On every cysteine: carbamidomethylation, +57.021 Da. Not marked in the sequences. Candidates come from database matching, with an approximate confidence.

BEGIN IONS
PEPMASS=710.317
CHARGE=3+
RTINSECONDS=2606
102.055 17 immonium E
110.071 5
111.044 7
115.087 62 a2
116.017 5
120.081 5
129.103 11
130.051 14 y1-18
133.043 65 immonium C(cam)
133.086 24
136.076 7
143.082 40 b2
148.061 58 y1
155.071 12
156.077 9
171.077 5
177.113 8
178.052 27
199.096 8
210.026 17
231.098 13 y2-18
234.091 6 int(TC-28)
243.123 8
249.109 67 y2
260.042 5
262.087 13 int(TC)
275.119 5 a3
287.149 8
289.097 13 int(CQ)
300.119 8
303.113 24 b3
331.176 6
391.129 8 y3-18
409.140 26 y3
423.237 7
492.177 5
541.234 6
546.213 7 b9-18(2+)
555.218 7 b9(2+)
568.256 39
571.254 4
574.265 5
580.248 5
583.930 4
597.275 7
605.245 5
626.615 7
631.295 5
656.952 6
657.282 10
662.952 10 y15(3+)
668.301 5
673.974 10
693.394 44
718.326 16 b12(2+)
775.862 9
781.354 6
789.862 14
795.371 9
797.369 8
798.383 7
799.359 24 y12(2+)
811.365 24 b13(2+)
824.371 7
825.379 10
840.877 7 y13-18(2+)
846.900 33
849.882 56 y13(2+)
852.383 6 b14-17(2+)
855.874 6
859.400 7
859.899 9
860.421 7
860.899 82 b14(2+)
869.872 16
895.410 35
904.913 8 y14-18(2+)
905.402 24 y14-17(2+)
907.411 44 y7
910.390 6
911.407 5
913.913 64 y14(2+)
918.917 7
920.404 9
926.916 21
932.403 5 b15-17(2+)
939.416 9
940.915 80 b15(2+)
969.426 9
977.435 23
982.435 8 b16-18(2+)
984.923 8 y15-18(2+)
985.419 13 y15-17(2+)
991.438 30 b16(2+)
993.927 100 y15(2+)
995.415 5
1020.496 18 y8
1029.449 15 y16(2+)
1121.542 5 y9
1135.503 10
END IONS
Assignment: AACQTCRCTLGRWVCTE (prob. 90%)
Mods: only the fixed ones
Calculated mass: 2127.9071 Da
Intensity explained: 63%
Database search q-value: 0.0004
Protein: Mucin-6 (MUC6, Q6W4X9)
Measured neutral mass: 2127.929 Da

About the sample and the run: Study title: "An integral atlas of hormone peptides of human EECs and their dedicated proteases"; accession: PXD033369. The origin of the sample is Homo sapiens. No digest: the peptides were measured without adding a protease. Measurements were performed with Orbitrap Exploris 480 as the instrument.